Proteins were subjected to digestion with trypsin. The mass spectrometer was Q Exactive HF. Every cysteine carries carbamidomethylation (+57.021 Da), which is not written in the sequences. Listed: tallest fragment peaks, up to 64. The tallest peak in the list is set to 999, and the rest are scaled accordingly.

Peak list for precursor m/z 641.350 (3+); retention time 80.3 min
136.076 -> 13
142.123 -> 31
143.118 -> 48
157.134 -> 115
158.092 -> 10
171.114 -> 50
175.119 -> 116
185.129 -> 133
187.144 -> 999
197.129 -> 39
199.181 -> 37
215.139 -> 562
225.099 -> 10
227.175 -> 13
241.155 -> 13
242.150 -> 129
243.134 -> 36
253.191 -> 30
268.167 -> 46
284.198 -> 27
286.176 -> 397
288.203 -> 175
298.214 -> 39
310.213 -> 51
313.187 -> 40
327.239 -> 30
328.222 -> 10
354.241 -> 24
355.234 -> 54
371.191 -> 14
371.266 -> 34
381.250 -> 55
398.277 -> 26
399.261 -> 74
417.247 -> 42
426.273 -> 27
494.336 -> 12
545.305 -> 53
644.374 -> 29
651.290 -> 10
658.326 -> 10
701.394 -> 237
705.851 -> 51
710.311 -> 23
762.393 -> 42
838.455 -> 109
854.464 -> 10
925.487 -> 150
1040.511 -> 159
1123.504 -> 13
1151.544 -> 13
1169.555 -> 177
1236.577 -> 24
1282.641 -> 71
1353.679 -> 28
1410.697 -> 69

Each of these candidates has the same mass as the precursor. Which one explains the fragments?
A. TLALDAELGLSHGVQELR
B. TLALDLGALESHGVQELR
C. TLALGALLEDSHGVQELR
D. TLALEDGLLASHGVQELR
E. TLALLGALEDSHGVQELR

E (TLALLGALEDSHGVQELR). Looking at matched b and y ions, we get 13 for A, 13 for B, 16 for C, 13 for D and 19 for E.

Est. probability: 0.99
Fragment matches:
143.118 LG-CO internal
157.134 LA-CO internal
158.092 y1-NH3
171.114 LG internal
175.119 y1
185.129 LA internal
187.144 a2
197.129 b2-H2O
199.181 LL-CO internal
215.139 b2
225.099 SH internal
227.175 LL internal
242.150 LGA internal
243.134 LE internal
268.167 b3-H2O
284.198 LLG internal
286.176 b3
288.203 y2
298.214 LAL internal
355.234 ALLG internal
371.191 QEL internal
371.266 a4
381.250 b4-H2O
399.261 b4
417.247 y3
494.336 b5-H2O
545.305 y4
644.374 y5
701.394 y6
705.851 y13(2+)
762.393 y14(2+)
838.455 y7
854.464 y16(2+)
925.487 y8
1040.511 y9
1151.544 y10-H2O
1169.555 y10
1282.641 y11
1353.679 y12
1410.697 y13